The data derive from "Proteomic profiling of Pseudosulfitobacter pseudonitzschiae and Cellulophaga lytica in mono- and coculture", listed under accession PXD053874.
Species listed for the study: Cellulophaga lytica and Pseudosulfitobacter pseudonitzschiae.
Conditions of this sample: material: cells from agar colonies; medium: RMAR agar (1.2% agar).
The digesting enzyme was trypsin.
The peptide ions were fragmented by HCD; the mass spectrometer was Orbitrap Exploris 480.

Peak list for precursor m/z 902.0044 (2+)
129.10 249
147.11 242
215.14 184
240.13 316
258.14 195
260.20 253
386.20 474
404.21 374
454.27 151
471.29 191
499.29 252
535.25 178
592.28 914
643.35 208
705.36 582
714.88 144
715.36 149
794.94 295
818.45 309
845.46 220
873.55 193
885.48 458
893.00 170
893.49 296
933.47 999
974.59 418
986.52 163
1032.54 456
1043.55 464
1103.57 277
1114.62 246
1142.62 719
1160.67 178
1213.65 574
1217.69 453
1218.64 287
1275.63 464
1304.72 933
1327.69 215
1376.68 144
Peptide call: LTGNISGWTSAKDVILK, 99%
Modifications: none; Chemical formula: C81H135N21O25; Calculated monoisotopic mass: 1801.9938 Da; Precursor error: +0.2 ppm; Intensity explained: 37%; Protein's organism: Cellulophaga lytica; Measured neutral mass: 1801.994 Da
Labelled peaks:
ion	m/z
y1 +K	147.11
y2 +L	260.20
y8	873.55
y9 +T	974.59
y10 +W	1160.67
y11 +G	1217.69
y12 +S	1304.72
y15++ +GNI	794.94
y16++ +T	845.46
b2 +LT	215.14
b4 +GN	386.20
b5 +I	499.29
b7 +SG	643.35
y1-H2O	129.10
a5	471.29
parent-H2O++	893.00
parent-NH3++	893.49
Probable second peptide in the scan: GTVATGRIETGVANTGDAVDIIGMGAEK/3 at m/z 901.79, with b3 258.14, y4 404.21, y5 535.25, y6 592.28, y7 705.36, y8 818.45, b9 885.48, y9 933.47, b10 986.52, y10 1032.54, b11 1043.55, y11 1103.57, b12 1142.62, b13 1213.65, y13 1275.63, b14 1327.69, y14 1376.68